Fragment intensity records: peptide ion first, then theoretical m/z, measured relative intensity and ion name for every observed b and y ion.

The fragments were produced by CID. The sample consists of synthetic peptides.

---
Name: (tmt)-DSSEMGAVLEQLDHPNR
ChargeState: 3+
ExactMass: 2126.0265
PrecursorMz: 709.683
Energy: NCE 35
mass: [262.140,289.162,319.654,345.197,376.196,386.215,432.229,440.225,504.746,519.261,523.274,561.289,610.823,638.300,646.341,648.304,674.852,740.372,751.385,779.344,836.366,848.410,871.417,879.443,891.926,907.403,919.943,976.965,1006.471,1008.486,1119.555,1121.570,1220.638,1248.598,1348.697,1376.656,1489.741,1604.768]
rel: [20,4,2,4,6,99,10,5,27,3,95,42,19,52,5,29,9,8,42,14,26,3,92,50,6,100,3,26,78,70,22,39,5,14,1,5,3,19]
label: ["y4++","y2","y5++","b1","y6++","y3","b2","y7++","y8++","b3","y4","y9++","y10++","y5","y11++","b4","y12++","y13++","y6","b5","b6","y15++","b14++","y7","y16++","b7","b15++","b16++","b8","y8","b9","y9","y10","b10","y12","b11","b12","b13"]

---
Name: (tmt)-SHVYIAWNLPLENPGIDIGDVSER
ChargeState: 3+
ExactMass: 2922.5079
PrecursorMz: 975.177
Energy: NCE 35
mass: [358.700,391.194,415.242,450.761,454.261,490.262,530.767,543.800,553.330,579.293,600.822,605.289,636.315,657.364,662.310,700.836,705.890,716.393,757.378,762.432,775.394,805.905,826.954,829.477,862.447,883.975,890.421,900.514,919.468,932.501,961.012,1003.505,1012.508,1017.554,1048.026,1060.527,1075.068,1086.593,1104.568,1131.610,1157.580,1160.120,1186.100,1200.636,1217.634,1267.168,1271.623,1310.684,1313.720,1375.205,1400.665,1513.749,1523.857,1610.802,1652.900,1723.886,1766.943,1837.929]
rel: [4,7,6,12,13,9,1,10,9,13,66,5,6,88,24,2,6,12,2,6,15,42,23,21,22,100,39,28,4,8,4,17,6,29,2,10,24,11,2,35,78,13,1,14,10,26,30,5,65,3,7,2,2,38,4,2,4,1]
label: ["b4++","y3","b5++","b6++","b2","y4","y10++","b7++","b3","y11++","b8++","y5","y12++","b9++","y6","y13++","b10++","b4","y14++","b11++","y7","y15++","b12++","b5","y16++","b13++","y8","b6","y17++","b14++","b15++","y9","y18++","b16++","y19++","y10","b17++","b7","y20++","b18++","y11","b19++","y21++","b8","b20++","b21++","y12","b22++","b9","b23++","y13","y14","b11","y15","b12","y16","b13","y17"]

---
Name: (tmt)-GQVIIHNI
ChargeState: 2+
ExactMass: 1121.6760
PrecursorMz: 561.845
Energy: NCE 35
mass: [246.145,383.204,415.250,439.276,496.288,514.319,609.372,627.403,740.487,877.546]
rel: [5,30,3,91,100,13,4,41,97,14]
label: ["y2","y3","b2","b6++","y4","b3","y5","b4","b5","b6"]

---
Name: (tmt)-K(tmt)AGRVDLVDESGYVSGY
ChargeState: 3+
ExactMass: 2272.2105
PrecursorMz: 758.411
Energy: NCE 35
mass: [239.103,326.135,425.203,543.345,588.266,599.887,645.288,649.421,658.465,706.935,732.320,771.456,814.972,843.902,861.362,925.015,974.549,976.389,1018.065,1046.576,1085.683]
rel: [3,6,2,9,1,3,1,5,2,43,3,4,8,40,3,100,99,16,21,15,1]
label: ["y2","y3","y4","b6++","y5","b7++","y6","b8++","b2","b9++","y7","b10++","b11++","y16++","y8","b13++","b14++","y9","b15++","b16++","b6"]

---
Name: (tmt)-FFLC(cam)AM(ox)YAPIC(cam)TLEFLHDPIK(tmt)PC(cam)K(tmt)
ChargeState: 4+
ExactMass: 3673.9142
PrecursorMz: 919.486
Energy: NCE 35
mass: [376.276,377.239,484.951,495.812,522.646,524.307,552.354,571.669,600.881,614.683,633.359,637.391,652.378,658.394,686.060,726.924,739.404,777.099,783.466,797.422,809.450,833.129,857.000,868.459,887.483,936.495,960.174,978.063,990.617,1014.861,1015.494,1028.587,1051.212,1100.556,1103.701,1108.602,1165.144,1178.558,1180.578,1200.754,1213.671,1238.091,1249.595,1315.781,1330.721,1343.159,1404.239,1452.840,1459.732]
rel: [3,3,3,9,2,7,1,2,48,2,24,9,3,14,5,29,6,3,11,6,76,11,24,14,11,2,2,8,5,11,33,11,5,3,1,15,5,7,8,13,100,40,44,4,4,4,2,2,2]
label: ["y1","b1","y8+++","y4++","y9+++","b2","y5++","y10+++","y6++","y11+++","y3","b3","y12+++","y7++","y13+++","y8++","y14+++","y15+++","y9++","b4","y16+++","y17+++","y10++","b5","y18+++","y19+++","y20+++","y12++","y4","b21+++","b6","y13++","y22+++","b23+++","y5","y14++","y15++","b7","b17++","y6","y16++","b18++","b8","y7","y18++","b20++","y19++","y8","b10"]

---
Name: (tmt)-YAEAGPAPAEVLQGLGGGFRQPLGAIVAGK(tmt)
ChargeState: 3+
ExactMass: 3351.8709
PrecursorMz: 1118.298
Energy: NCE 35
mass: [376.276,393.234,433.297,464.271,504.334,593.313,603.403,664.350,716.487,721.372,771.970,787.524,800.480,818.425,828.991,844.545,889.462,914.044,957.629,978.073,986.514,1034.615,1054.682,1057.552,1084.149,1086.076,1148.671,1150.105,1182.741,1184.189,1186.594,1198.632,1232.715,1268.234,1283.684,1285.663,1316.760,1319.203,1338.842,1345.271,1375.745,1380.790,1398.747,1425.279,1445.311,1460.798,1480.830,1489.308,1526.805,1542.932,1583.827,1599.953,1656.975,1696.911,1753.932,1770.059,1810.954,1827.080,1955.139]
rel: [6,13,10,14,16,46,13,25,5,30,4,6,5,4,9,11,39,15,4,10,2,12,23,5,20,27,9,17,7,3,9,3,62,6,8,10,71,11,3,100,30,90,9,34,30,30,25,12,6,2,2,50,11,7,2,2,2,7,2]
label: ["y1","b1","y2","b2","y3","b3","y4","b4","y5","b5","y13++","y6","y14++","b6","y15++","y7","b7","y17++","y8","y18++","b8","y19++","y9","b9","y20++","b20++","y21++","b21++","y10","y22++","b10","b22++","y23++","y24++","b24++","b11","y25++","b25++","y11","y26++","b26++","y27++","b12","b27++","y28++","b28++","y29++","b29++","b13","y13","b14","y14","y15","b15","b16","y16","b17","y17","y18"]

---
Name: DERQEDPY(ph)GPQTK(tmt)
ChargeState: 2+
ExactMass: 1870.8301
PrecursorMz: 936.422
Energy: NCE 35
mass: [376.276,401.178,477.323,529.237,658.279,702.435,759.456,773.306,814.388,870.359,878.909,1002.486,1099.539,1113.388,1214.566,1395.521]
rel: [3,1,2,2,22,3,5,100,5,26,32,13,89,2,5,1]
label: ["y1","b3","y2","b4","b5","y4","y5","b6","y11++","b7","y12++","y6","y7","b8","y8","b11"]

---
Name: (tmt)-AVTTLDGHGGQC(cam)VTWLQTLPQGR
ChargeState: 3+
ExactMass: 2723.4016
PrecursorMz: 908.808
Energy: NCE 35
mass: [301.207,400.276,457.252,501.323,541.296,549.806,570.336,600.330,602.371,649.864,713.851,715.455,729.880,763.385,793.909,813.909,822.420,850.930,887.504,947.971,963.491,1005.484,1024.562,1027.520,1062.026,1078.044,1081.584,1098.605,1112.550,1134.586,1138.605,1163.074,1183.112,1199.653,1212.608,1247.141,1266.664,1275.652,1298.722,1458.752,1525.763,1586.811,1626.811,1643.832,1700.854]
rel: [5,1,2,2,2,2,3,1,2,4,24,22,3,28,5,3,7,7,100,27,37,7,21,24,3,14,6,37,6,17,5,4,6,43,6,3,6,10,13,13,3,6,2,7,11]
label: ["b1","b2","y4","b3","b9++","y9++","y5","y10++","b4","y11++","b12++","b5","y12++","b13++","y13++","b14++","y14++","y15++","b7","y17++","b16++","y18++","b8","b17++","y19++","b18++","b9","y9","y20++","b19++","b10","y21++","b20++","y10","y22++","b21++","b11","b22++","y11","y12","b13","y13","b14","y14","y15"]